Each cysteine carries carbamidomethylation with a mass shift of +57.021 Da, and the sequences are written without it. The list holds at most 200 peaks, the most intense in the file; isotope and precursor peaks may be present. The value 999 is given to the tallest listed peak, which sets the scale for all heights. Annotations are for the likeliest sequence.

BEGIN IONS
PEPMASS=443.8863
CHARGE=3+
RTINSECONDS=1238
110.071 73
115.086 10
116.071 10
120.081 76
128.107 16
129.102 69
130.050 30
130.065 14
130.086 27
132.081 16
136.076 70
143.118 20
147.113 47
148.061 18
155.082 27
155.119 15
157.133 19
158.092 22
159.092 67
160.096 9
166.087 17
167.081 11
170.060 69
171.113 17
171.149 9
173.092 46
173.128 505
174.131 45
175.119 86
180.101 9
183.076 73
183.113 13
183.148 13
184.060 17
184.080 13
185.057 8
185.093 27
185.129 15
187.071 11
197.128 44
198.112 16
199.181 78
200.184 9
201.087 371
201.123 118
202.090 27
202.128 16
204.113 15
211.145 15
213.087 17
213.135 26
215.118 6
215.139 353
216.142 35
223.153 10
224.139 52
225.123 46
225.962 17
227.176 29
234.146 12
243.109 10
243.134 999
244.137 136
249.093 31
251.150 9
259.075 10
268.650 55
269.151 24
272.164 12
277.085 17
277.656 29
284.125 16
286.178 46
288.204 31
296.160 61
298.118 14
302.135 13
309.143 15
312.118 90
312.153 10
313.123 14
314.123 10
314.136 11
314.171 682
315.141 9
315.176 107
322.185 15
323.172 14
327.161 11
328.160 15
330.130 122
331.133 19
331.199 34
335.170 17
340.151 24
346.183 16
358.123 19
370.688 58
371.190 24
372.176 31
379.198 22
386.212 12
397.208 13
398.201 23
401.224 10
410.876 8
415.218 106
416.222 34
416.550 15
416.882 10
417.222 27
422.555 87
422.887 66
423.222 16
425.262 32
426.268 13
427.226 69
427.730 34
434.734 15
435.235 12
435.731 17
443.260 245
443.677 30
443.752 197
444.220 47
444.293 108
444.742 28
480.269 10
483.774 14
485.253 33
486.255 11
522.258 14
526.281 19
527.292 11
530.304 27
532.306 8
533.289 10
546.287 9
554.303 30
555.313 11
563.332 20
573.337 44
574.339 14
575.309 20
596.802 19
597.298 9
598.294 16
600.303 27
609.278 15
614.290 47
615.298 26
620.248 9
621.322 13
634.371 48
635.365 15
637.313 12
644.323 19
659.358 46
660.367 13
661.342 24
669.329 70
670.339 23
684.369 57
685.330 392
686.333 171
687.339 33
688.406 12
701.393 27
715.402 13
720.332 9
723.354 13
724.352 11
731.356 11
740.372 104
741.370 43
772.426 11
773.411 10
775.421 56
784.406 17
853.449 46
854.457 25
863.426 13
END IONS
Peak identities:
immonium H 110.071
y1-17 158.092
y1 175.119
b2-64 213.087
y3^2 213.135
a2 249.093
b2-18 259.075
y4-18^2 268.650
y4-18^2 iso1 269.151
b2 277.085
y4^2 277.656
y2 288.204
y5^2 335.170
y6^2 370.688
y6^2 iso1 371.190
precursor-64^3 422.555
precursor-64^3 iso1 422.887
precursor-64^3 iso2 423.222
y3 425.262
y3 iso1 426.268
y7^2 427.226
y7^2 iso1 427.730
y8^2 483.774
y9^2 527.292
y4 554.303
y5 669.329
y5 iso1 670.339
y6 740.372
y6 iso1 741.370
y7 853.449
y7 iso1 854.457
Matches: {"M(ox)ESLLADEHIR": "90%"}
Chemical formula: C55H92N16O20S
Calculated monoisotopic mass: 1328.6395 Da
Precursor mass error: -1.8 ppm
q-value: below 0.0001
Order not fixed by the main ion series: M1-E2

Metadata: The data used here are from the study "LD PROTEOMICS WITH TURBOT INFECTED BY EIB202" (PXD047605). The sample under study is from Scophthalmus maximus. Conditions of this sample: material: liver lipid droplets; time: 48 hours post-injection; treatment: PBS injection (control). Proteins were digested with trypsin. Tandem mass spectra were obtained on Q Exactive HF by means of HCD fragmentation.